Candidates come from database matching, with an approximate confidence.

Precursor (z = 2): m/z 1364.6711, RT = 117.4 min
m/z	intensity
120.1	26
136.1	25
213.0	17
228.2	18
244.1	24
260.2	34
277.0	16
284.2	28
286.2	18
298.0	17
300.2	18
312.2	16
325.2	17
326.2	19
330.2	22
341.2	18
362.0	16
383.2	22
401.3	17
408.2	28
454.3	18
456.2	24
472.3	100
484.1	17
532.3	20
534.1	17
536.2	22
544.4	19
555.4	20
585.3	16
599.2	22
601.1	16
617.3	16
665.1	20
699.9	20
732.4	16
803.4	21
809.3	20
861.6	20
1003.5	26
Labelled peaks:
- 120.1: imm. F
- 136.1: imm. Y
- 260.2: y2+
- 312.2: b3-H2O+
- 330.2: b3+
- 454.3: y4-H2O+
- 472.3: y4+
- 484.1: b5-H2O+
- 585.3: y5+
- 665.1: b6+
- 732.4: y6+
- 803.4: y7+
- 1003.5: y9+
Candidates, best first:
#1 TDIGDYDSPGFDDLTLSLAFLPDIK (prob. 0.90)
Molecular formula: C124H186N26O43
Theoretical neutral mass: 2727.3167 Da
Error: +4.0 ppm
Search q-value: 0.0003
Observed mass: 2727.328 Da

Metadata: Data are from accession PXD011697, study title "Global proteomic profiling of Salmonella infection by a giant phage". Sampled organism(s): Salmonella phage SPN3US. Experimental condition: material: cells; medium: M9CA medium with glucose. Proteolytic enzyme: trypsin. Data were collected on Orbitrap Fusion Lumos. Low-resolution MS/MS; allow 0.5 m/z on fragment masses.